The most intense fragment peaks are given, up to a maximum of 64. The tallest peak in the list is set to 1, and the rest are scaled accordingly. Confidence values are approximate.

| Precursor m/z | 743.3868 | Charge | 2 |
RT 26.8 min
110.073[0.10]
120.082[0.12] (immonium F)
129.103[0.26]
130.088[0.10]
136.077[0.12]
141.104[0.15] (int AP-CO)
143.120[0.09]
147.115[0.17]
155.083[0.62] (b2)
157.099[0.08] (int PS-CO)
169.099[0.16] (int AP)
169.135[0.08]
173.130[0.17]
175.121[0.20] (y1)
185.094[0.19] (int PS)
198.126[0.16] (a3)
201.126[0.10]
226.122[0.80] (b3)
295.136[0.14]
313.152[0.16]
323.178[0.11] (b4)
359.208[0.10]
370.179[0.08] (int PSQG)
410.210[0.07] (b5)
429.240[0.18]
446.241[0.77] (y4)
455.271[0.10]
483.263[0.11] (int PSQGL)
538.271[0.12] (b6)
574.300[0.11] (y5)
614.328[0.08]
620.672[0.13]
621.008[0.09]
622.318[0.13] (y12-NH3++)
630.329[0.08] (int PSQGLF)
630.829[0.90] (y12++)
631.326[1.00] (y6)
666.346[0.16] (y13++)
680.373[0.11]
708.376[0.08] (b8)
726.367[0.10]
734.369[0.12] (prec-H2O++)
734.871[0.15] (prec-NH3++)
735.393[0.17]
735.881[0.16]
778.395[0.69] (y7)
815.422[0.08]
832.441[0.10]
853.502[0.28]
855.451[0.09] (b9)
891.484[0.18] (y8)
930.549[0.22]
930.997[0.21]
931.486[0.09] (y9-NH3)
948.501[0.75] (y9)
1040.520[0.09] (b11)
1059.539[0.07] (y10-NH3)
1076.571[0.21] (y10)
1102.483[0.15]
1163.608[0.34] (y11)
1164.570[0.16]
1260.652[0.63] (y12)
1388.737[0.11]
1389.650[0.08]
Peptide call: PGAPSQGLFGQPSSR, 0.99
Mods: none
Share of listed intensity explained: 70%
Bonds covered: 11 of 14
Taxon: Homo sapiens
Observed mass: 1484.759 Da

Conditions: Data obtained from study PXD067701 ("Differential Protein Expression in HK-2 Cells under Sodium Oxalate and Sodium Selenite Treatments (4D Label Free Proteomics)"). Sampled organism(s): Homo sapiens. The protein sample was treated with trypsin for digestion. Recorded with HCD fragmentation (instrument: Q Exactive).